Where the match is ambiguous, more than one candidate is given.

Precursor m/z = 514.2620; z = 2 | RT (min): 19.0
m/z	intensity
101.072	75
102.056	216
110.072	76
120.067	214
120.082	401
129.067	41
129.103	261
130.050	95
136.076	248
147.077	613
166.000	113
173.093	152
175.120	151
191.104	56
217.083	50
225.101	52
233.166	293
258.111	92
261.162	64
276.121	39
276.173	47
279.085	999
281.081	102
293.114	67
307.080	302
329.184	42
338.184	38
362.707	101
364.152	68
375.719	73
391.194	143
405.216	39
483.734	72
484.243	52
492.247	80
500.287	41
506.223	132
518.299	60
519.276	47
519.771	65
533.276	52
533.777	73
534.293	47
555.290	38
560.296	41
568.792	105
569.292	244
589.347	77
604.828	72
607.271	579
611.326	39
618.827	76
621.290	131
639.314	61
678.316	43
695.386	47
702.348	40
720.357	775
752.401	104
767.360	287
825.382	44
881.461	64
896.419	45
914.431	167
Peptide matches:
* LFKEAYEGA (confidence 0.99)
Mods: none; Theoretical neutral mass: 1026.5022 Da; Cleavages seen: 5 of 8; Specificity: one end was not made by the enzyme; Order not fixed by the main ion series: K3-E4, A5-Y6, G8-A9
Fragment matches: y2 147.08 | immonium F 120.08 | a2 233.17 | y7 767.36 | immonium Y 136.08 | immonium E 102.06 | y8 914.43 | b6 752.40 | y3-H2O 258.11 | int KEAY 492.25 | int EAY 364.15 | b2 261.16 | b4 518.30 | y8-H2O 896.42 | int KEA 329.18 | y2-H2O 129.07 | b4-H2O 500.29 | y3 276.12 | int FKE 405.22

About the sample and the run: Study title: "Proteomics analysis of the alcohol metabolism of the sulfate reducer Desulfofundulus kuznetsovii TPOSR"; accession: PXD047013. In terms of species, the sample is from Desulfofundulus sp. TPOSR. Conditions of this sample: strain: TPOSR (DSM 110707); genome: GCF_011393055.1; material: cells; treatment: methanol (20 mM) as electron donor; time: mid-exponential phase. The peptides come from proteins digested with trypsin. Instrument used: Orbitrap Exploris 480. Fragmentation used: HCD.